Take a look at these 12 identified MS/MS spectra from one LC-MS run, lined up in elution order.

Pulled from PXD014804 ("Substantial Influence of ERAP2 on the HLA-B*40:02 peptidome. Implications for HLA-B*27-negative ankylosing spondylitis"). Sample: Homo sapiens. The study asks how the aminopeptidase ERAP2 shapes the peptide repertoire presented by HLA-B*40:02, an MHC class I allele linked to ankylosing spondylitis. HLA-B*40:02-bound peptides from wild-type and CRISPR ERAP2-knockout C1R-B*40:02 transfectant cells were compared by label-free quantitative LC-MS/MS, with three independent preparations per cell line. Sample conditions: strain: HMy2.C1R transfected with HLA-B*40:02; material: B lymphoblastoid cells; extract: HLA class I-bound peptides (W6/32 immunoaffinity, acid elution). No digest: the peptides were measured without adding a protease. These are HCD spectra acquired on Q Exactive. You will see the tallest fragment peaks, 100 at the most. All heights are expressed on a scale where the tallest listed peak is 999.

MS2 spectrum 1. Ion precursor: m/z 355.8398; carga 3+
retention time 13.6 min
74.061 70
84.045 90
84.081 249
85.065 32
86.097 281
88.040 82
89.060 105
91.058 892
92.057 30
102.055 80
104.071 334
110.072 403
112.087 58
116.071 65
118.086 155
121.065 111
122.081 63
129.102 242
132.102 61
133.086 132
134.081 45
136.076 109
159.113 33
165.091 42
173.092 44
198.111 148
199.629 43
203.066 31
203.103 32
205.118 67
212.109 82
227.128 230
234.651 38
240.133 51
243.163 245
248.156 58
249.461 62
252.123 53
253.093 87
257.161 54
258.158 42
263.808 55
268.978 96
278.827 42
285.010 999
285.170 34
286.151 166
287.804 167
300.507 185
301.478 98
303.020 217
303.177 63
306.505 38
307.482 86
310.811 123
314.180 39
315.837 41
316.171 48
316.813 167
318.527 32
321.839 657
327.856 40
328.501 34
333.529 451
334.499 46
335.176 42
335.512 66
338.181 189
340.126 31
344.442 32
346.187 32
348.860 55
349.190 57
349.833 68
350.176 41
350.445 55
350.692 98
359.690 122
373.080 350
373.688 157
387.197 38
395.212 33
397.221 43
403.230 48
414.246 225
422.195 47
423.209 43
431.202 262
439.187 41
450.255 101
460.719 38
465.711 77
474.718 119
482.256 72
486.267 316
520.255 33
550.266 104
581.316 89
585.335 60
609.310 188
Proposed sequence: REHSVHDSV
P(correct): 99%
PTMs: none
Monoisotopic mass: 1064.4999 Da
Precursor error: -2.2 ppm
Matched intensity: 18%
Taxon: Homo sapiens
Order not fixed by the main ion series: R1-E2, S4-V5
Peak identities: immonium E-H2O = 84.045, immonium D = 88.040, immonium E = 102.055, immonium H = 110.072, immonium R-NH3 = 112.087, y1 = 118.086, b3-H2O 2+ = 203.103, y2 = 205.118, b3 2+ = 212.109, a2 = 258.158, b2 = 286.151, b6 2+ = 373.688, a3 = 395.212, b7-H2O 2+ = 422.195, b3 = 423.209, b7 2+ = 431.202, b8-H2O 2+ = 465.711, b8 2+ = 474.718, a5 = 581.316, b5 = 609.310

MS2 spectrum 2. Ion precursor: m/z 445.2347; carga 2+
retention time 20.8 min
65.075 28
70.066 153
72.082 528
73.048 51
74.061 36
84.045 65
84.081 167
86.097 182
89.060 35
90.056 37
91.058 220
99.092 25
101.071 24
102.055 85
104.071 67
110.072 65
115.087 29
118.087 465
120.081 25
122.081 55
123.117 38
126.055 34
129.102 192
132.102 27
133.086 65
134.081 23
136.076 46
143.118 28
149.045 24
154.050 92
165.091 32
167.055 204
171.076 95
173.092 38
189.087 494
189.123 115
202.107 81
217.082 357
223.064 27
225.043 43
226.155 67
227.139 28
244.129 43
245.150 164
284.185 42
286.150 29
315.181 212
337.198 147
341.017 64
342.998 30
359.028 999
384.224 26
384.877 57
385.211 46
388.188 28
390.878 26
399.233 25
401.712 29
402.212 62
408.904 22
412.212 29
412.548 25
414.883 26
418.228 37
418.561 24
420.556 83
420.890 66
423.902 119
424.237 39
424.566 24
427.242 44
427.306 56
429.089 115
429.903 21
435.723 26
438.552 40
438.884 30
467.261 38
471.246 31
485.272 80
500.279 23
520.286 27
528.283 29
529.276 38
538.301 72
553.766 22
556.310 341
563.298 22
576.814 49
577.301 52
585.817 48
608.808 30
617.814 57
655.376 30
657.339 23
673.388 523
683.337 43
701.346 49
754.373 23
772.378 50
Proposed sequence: SEPKGTTAV
P(correct): 90%
PTMs: none
Monoisotopic mass: 888.4553 Da
Precursor error: -0.5 ppm
Matched intensity: 42%
Taxon: Homo sapiens
Order not fixed by the main ion series: S1-E2, P3-T7
Peak identities: immonium P = 70.066, immonium V = 72.082, immonium T = 74.061, immonium E-H2O = 84.045, immonium K-NH3 = 84.081, immonium E = 102.055, y1 = 118.087, a2 = 189.087, y2 = 189.123, b2 = 217.082, y7 2+ = 337.198, int. PKGT = 384.224, int. PKGTT = 485.272, int. PKGTTA = 556.310, y7-H2O = 655.376, y7 = 673.388, b7-H2O = 683.337, b7 = 701.346, b8-H2O = 754.373, b8 = 772.378

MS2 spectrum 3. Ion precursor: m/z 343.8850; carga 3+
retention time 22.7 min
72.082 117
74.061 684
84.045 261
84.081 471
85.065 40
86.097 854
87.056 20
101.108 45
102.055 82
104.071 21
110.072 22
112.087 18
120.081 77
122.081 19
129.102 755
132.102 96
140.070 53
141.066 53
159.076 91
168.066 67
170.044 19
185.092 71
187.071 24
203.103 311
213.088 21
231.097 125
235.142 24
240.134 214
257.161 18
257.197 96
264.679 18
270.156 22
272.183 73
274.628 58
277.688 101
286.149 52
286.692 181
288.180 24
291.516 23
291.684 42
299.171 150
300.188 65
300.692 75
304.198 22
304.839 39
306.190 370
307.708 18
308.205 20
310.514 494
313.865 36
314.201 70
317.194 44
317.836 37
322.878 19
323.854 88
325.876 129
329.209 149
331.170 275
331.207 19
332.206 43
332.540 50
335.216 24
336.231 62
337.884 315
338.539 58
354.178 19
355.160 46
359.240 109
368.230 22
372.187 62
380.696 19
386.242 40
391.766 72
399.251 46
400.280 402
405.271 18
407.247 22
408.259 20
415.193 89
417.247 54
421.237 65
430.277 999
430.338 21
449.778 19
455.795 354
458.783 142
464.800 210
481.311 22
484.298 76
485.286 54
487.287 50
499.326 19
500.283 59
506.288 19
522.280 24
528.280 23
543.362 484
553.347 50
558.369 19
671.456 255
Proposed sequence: TEKKIARAL
P(correct): 99%
PTMs: none
Monoisotopic mass: 1028.6342 Da
Precursor error: -1.0 ppm
Matched intensity: 56%
Taxon: Homo sapiens
Order not fixed by the main ion series: R7-A8
Peak identities: a1 = 74.061, immonium E-H2O = 84.045, immonium K-NH3 = 84.081, immonium L/I = 86.097, immonium K = 101.108, immonium E = 102.055, immonium R-NH3 = 112.087, y1 = 132.102, a2 = 203.103, b2-H2O = 213.088, b2 = 231.097, b4-H2O 2+ = 235.142, int. KK = 257.197, y5 2+ = 272.183, b5-H2O 2+ = 291.684, b5 2+ = 300.692, y6 2+ = 336.231, parent-H2O 3+ = 337.884, y3 = 359.240, int. EKK-H2O = 368.230, int. EKK = 386.242, y7-NH3 2+ = 391.766, y7 2+ = 400.280, y4 = 430.277, b8 2+ = 449.778, y8-H2O 2+ = 455.795, y8 2+ = 464.800, b4 = 487.287, int. EKKI = 499.326, y5 = 543.362, y6 = 671.456

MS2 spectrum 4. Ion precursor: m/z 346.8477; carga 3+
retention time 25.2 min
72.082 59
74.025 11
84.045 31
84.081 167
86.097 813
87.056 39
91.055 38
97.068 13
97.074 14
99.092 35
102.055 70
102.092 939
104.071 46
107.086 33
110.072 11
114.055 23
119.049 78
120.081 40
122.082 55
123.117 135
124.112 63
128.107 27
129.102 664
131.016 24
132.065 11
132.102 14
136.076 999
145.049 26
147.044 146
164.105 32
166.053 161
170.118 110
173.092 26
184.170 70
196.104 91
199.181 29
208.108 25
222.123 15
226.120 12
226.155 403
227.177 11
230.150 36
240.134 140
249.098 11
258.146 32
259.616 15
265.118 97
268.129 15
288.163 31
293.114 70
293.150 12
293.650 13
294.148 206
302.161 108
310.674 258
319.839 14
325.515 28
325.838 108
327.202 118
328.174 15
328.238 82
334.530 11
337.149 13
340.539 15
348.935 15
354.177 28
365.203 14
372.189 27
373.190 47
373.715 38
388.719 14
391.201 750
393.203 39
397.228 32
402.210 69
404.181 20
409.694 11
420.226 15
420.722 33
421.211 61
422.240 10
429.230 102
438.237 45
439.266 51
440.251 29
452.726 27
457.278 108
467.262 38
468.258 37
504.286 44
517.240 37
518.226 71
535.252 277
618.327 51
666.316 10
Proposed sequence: YEKNLPKM[+15.9949]
P(correct): 99%
PTMs: oxidation on M8
Monoisotopic mass: 1037.5216 Da
Precursor error: -0.3 ppm
Matched intensity: 56%
Taxon: Homo sapiens
Order not fixed by the main ion series: none
Peak identities: immonium E-H2O = 84.045, immonium K-NH3 = 84.081, immonium L/I = 86.097, immonium N = 87.056, immonium E = 102.055, immonium Y = 136.076, y3-CH4SO 2+ = 164.105, y1 = 166.053, y3 2+ = 196.104, int. PK = 226.155, y2-CH4SO = 230.150, int. EK-H2O = 240.134, int. EK = 258.146, b4-NH3 2+ = 259.616, a2 = 265.118, b4 2+ = 268.129, b2 = 293.114, y2 = 294.148, parent-CH4SO 3+ = 325.515, y3-CH4SO = 327.202, int. EKN-H2O = 354.177, y6-NH3 2+ = 365.203, int. EKN = 372.189, y3-H2O = 373.190, y6 2+ = 373.715, y3 = 391.201, b3-NH3 = 404.181, b3 = 421.211, y7-H2O 2+ = 429.230, y7 2+ = 438.237, y4 = 504.286, b4-H2O = 517.240, b4-NH3 = 518.226, b4 = 535.252, y5 = 618.327

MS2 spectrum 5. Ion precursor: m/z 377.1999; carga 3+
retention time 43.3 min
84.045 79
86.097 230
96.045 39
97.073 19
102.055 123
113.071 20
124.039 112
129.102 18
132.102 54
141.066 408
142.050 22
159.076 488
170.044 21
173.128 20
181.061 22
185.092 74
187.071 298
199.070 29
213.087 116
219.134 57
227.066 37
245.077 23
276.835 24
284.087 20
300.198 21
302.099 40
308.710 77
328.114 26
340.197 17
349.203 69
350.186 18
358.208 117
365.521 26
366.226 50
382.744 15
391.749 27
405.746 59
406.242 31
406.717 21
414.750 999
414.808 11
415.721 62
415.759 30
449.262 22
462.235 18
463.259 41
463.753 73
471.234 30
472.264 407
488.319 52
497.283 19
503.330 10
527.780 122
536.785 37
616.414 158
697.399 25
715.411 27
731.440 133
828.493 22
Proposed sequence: GEDPDKRISI
P(correct): 99%
PTMs: none
Monoisotopic mass: 1128.5775 Da
Precursor error: +0.3 ppm
Matched intensity: 76%
Taxon: Homo sapiens
Order not fixed by the main ion series: R7-I8
Peak identities: immonium E-H2O = 84.045, immonium L/I = 86.097, immonium E = 102.055, y1 = 132.102, a2 = 159.076, int. DP-CO = 185.092, b2 = 187.071, int. DP = 213.087, y2 = 219.134, int. ED-H2O = 227.066, int. ED = 245.077, y7 3+ = 276.835, b3-H2O = 284.087, y5-NH3 2+ = 300.198, b3 = 302.099, y5 2+ = 308.710, int. DPD = 328.114, y6 2+ = 366.226, y7-H2O 2+ = 405.746, y7 2+ = 414.750, y8-H2O 2+ = 463.259, y8-NH3 2+ = 463.753, y8 2+ = 472.264, y4 = 488.319, int. PDKR = 497.283, y9-H2O 2+ = 527.780, y9 2+ = 536.785, y5 = 616.414, int. PDKRIS = 697.399, y6 = 731.440, y7 = 828.493

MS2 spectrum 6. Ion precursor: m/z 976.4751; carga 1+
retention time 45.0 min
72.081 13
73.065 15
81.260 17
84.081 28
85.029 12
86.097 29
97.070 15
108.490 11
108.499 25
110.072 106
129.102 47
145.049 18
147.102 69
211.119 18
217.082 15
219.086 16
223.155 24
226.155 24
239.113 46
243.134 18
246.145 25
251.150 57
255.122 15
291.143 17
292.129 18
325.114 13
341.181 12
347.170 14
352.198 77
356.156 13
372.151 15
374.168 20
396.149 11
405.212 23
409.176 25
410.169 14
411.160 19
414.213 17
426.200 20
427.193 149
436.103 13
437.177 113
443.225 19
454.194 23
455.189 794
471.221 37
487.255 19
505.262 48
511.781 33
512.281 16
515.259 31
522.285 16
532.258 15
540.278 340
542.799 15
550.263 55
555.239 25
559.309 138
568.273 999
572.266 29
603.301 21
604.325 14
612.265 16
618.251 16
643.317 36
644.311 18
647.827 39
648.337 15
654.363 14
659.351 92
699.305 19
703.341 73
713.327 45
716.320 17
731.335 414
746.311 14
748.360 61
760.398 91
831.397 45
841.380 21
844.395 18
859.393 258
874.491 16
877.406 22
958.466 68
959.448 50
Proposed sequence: SETHIYQV
P(correct): 99%
PTMs: none
Monoisotopic mass: 975.4662 Da
Precursor error: +1.7 ppm
Matched intensity: 76%
Taxon: Homo sapiens
Order not fixed by the main ion series: S1-E2
Peak identities: immonium V = 72.081, immonium L/I = 86.097, immonium H = 110.072, int. TH-CO = 211.119, b2 = 217.082, int. HI-CO = 223.155, int. TH = 239.113, y2 = 246.145, int. HI = 251.150, int. YQ = 292.129, int. THI = 352.198, int. IYQ = 405.212, int. HIY = 414.213, a4 = 427.193, b4-H2O = 437.177, b4 = 455.189, y4-NH3 = 505.262, int. THIY = 515.259, a5 = 540.278, b5-H2O = 550.263, b5 = 568.273, y5 = 659.351, a6 = 703.341, b6-H2O = 713.327, b6 = 731.335, y6 = 760.398, a7 = 831.397, b7-H2O = 841.380, b7 = 859.393, parent-H2O = 958.466, parent-NH3 = 959.448
Probably co-isolated: GEANVTGSQL, 1+, precursor 975.47. Ions: b4 = 372.151, b5 = 471.221, b6 = 572.266, b8 = 716.320

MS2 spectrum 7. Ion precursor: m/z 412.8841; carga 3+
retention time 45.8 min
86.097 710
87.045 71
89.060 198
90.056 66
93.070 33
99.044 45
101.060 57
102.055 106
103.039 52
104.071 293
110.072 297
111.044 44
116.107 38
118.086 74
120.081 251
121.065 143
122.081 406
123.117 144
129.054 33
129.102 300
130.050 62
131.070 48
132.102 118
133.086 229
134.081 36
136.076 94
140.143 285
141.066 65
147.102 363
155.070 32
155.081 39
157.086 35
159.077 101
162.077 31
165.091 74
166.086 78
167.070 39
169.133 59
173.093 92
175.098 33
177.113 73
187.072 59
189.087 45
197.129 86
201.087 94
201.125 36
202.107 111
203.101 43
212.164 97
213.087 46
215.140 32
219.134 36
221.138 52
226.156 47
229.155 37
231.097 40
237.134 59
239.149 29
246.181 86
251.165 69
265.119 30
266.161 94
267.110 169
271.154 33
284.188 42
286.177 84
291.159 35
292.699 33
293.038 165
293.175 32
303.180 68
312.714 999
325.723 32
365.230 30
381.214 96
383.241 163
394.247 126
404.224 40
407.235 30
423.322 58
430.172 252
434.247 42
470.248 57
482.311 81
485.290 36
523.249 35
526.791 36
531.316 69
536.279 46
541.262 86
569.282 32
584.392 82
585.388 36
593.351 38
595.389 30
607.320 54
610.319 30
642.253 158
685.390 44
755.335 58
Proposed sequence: HEYPDLVHKV
P(correct): 99%
PTMs: none
Monoisotopic mass: 1235.6299 Da
Precursor error: +0.5 ppm
Matched intensity: 23%
Taxon: Homo sapiens
Order not fixed by the main ion series: H1-E2, P4-D5
Peak identities: immonium L/I = 86.097, immonium E = 102.055, immonium H = 110.072, y1 = 118.086, immonium Y = 136.076, y2-NH3 = 229.155, y2 = 246.181, b2 = 267.110, y3-H2O = 365.230, y3 = 383.241, b3 = 430.172, y4 = 482.311, y5 = 595.389, b5 = 642.253, b6 = 755.335

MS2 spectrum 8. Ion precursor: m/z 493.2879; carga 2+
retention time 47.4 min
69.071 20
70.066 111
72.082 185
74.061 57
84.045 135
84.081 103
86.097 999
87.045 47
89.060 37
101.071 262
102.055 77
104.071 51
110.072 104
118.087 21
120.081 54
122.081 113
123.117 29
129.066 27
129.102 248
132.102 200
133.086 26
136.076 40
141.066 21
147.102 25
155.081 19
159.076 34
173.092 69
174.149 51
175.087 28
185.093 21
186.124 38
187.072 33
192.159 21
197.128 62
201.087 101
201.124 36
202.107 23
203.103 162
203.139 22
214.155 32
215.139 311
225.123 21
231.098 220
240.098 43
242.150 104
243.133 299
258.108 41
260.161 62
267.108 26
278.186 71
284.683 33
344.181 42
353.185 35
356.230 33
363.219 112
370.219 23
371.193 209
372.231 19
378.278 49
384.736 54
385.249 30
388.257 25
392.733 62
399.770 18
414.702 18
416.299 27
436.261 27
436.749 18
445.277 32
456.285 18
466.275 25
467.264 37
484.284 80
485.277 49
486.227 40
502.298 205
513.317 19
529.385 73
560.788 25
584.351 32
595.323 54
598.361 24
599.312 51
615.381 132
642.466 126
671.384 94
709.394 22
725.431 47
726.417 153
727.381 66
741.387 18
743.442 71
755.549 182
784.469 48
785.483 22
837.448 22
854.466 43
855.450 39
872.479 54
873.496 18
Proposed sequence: IEQLGGKQL
P(correct): 95%
Other possibilities: ELQLNKQL (prob. 5%)
The evidence is split between these peptides.
PTMs: none
Monoisotopic mass: 984.5604 Da
Precursor error: +0.9 ppm
Matched intensity: 51%
Taxon: Homo sapiens
Order not fixed by the main ion series: none
Peak identities (first sequence): immonium E-H2O = 84.045, immonium K-NH3 = 84.081, immonium L/I = 86.097, immonium Q = 101.071, immonium E = 102.055, y1 = 132.102, int. GK = 186.124, a2 = 215.139, b2-H2O = 225.123, int. EQ-H2O = 240.098, y2-H2O = 242.150, b2 = 243.133, int. EQ = 258.108, y2 = 260.161, b3-H2O = 353.185, int. LGGK = 356.230, b3 = 371.193, y3 = 388.257, y8 2+ = 436.749, y4 = 445.277, a4 = 456.285, b4 = 484.284, y5-NH3 = 485.277, y5 = 502.298, y6-NH3 = 598.361, y6 = 615.381, b7-NH3 = 709.394, b7 = 726.417, y7 = 743.442, b8-NH3 = 837.448, b8 = 854.466, y8-NH3 = 855.450, y8 = 872.479

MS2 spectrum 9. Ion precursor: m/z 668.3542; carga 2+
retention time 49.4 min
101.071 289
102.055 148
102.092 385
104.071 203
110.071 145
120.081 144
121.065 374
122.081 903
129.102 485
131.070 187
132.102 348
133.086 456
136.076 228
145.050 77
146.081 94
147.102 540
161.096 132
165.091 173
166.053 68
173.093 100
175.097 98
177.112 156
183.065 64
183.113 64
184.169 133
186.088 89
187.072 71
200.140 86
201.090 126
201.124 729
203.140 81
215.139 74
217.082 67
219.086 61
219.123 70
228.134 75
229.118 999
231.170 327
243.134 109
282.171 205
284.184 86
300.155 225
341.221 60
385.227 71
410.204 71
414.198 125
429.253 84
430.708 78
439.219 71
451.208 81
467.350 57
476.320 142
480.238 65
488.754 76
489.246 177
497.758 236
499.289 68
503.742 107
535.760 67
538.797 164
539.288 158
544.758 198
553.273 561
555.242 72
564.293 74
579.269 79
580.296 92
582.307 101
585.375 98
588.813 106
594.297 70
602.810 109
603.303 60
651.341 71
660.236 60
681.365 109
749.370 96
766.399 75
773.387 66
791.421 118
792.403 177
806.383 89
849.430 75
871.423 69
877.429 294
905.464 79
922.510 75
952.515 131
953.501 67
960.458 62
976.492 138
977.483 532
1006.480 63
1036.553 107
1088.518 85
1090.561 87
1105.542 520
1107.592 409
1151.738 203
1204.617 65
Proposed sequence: VEANIQHGQQVL
P(correct): 99%
PTMs: none
Monoisotopic mass: 1334.6943 Da
Precursor error: -0.3 ppm
Matched intensity: 41%
Taxon: Homo sapiens
Order not fixed by the main ion series: V1-E2, I5-Q6
Peak identities: immonium Q = 101.071, immonium E = 102.055, immonium H = 110.071, y1 = 132.102, a2 = 201.124, b2 = 229.118, y2 = 231.170, b3 = 300.155, y3-H2O = 341.221, b4 = 414.198, int. QHGQ = 451.208, b9-H2O 2+ = 480.238, b9 2+ = 489.246, b10-NH3 2+ = 544.758, b10 2+ = 553.273, b11-NH3 2+ = 594.297, b11 2+ = 602.810, y6 = 681.365, b7 = 792.403, b8 = 849.430, y8 = 922.510, b9-NH3 = 960.458, b9 = 977.483, y9 = 1036.553, b10-NH3 = 1088.518, y10-NH3 = 1090.561, b10 = 1105.542, y10 = 1107.592, b11 = 1204.617

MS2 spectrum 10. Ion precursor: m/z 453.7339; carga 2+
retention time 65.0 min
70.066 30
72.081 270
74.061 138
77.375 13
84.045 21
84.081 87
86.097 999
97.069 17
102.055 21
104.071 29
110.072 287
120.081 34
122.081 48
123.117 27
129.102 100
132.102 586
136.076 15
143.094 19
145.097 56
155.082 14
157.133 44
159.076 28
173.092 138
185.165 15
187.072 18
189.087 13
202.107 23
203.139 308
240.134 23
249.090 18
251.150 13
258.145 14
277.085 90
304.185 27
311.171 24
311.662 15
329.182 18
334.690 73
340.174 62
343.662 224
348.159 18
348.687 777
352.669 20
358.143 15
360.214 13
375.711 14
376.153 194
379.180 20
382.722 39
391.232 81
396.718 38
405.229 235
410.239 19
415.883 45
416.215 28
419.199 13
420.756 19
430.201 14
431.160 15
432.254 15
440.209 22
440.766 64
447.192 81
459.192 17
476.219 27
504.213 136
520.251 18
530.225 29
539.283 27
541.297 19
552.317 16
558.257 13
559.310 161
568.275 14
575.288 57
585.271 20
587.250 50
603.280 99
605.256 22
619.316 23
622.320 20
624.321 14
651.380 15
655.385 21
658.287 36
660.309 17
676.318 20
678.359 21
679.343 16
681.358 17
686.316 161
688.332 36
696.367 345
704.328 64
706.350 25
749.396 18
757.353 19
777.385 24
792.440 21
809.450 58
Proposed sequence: M[+15.9949]EVAGVTAL
P(correct): 99%
PTMs: oxidation on M1
Monoisotopic mass: 905.4528 Da
Precursor error: +0.5 ppm
Matched intensity: 49%
Taxon: Homo sapiens
Order not fixed by the main ion series: M1-E2
Peak identities: immonium V = 72.081, immonium T = 74.061, immonium E-H2O = 84.045, immonium L/I = 86.097, immonium E = 102.055, y1 = 132.102, int. TA-CO = 145.097, int. TA-H2O = 155.082, int. TA = 173.092, y2 = 203.139, int. GVT-H2O = 240.134, a2 = 249.090, int. GVT = 258.145, b2 = 277.085, y3 = 304.185, int. AGVT = 329.182, a3 = 348.159, b3-H2O = 358.143, b3 = 376.153, a4 = 419.199, b4 = 447.192, a5 = 476.219, b5 = 504.213, b6-CH4SO = 539.283, a6 = 575.288, b6-H2O = 585.271, b6 = 603.280, b7-H2O = 686.316, b7 = 704.328, b8-H2O = 757.353

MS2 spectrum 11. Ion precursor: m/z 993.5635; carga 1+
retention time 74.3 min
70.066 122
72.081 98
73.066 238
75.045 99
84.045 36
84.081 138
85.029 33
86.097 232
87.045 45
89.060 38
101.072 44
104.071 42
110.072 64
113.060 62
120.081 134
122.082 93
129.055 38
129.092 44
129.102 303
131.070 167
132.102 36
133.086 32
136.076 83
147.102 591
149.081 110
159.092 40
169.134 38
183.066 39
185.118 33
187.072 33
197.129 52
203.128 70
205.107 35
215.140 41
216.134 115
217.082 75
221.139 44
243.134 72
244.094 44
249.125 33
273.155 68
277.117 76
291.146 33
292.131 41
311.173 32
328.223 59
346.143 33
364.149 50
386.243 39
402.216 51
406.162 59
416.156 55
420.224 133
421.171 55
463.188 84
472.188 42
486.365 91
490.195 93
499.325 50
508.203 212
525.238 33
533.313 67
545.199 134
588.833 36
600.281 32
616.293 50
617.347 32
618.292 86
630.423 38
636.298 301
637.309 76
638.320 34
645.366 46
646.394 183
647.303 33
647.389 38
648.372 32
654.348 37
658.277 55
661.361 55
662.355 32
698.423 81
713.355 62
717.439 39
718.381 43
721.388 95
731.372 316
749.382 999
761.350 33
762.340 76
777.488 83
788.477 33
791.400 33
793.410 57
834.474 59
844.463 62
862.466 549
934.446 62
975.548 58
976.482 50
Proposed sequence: SEFGSKIIL
P(correct): 99%
PTMs: none
Monoisotopic mass: 992.5542 Da
Precursor error: +2.0 ppm
Matched intensity: 44%
Taxon: Homo sapiens
Order not fixed by the main ion series: S1-E2
Peak identities: immonium E-H2O = 84.045, immonium K-NH3 = 84.081, immonium L/I = 86.097, immonium F = 120.081, y1 = 132.102, b2 = 217.082, int. GSK = 273.155, int. FGS = 292.131, b3 = 364.149, int. FGSK = 420.224, b4 = 421.171, y4 = 486.365, b5-H2O = 490.195, b5 = 508.203, b6-H2O = 618.292, y6 = 630.423, b6 = 636.298, a7 = 721.388, b7-H2O = 731.372, b7 = 749.382, y7 = 777.488, a8 = 834.474, b8-H2O = 844.463, b8 = 862.466, parent-H2O = 975.548

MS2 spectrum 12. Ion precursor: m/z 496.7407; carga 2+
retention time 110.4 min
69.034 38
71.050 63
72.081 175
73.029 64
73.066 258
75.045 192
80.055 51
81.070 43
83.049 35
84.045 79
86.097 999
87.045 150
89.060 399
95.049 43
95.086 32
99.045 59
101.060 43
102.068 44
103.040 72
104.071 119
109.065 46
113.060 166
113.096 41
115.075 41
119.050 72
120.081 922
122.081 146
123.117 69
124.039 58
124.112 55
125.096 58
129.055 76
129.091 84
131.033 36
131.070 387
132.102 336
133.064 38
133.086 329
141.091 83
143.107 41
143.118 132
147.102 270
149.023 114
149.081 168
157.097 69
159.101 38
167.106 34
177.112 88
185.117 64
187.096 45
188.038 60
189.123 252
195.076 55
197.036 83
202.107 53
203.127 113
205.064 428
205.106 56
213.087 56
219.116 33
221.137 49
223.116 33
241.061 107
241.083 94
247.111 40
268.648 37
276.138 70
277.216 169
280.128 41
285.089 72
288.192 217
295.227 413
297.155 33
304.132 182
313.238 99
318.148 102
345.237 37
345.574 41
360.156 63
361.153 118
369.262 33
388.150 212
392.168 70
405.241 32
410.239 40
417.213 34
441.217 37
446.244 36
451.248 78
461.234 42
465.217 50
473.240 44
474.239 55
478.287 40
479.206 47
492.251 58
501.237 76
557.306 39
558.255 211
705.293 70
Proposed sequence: [-17.0265]-QEFLGM[+15.9949]VGL
P(correct): 99%
PTMs: cyclisation to pyroglutamate on the N-terminus and oxidation on M6
Monoisotopic mass: 991.4685 Da
Precursor error: -1.6 ppm
Matched intensity: 37%
Taxon: Homo sapiens
Order not fixed by the main ion series: Q1-E2
Peak identities: immonium V = 72.081, a1 = 84.045, immonium L/I = 86.097, immonium F = 120.081, y1 = 132.102, y2 = 189.123, a2 = 213.087, b2 = 241.083, y3 = 288.192, int. GM[+15.9949]V = 304.132, int. LGM[+15.9949] = 318.148, a3 = 360.156, int. GM[+15.9949]VG = 361.153, b3 = 388.150, int. FLGM[+15.9949] = 465.217, a4 = 473.240, y5 = 492.251, b4 = 501.237, b5 = 558.255, b6 = 705.293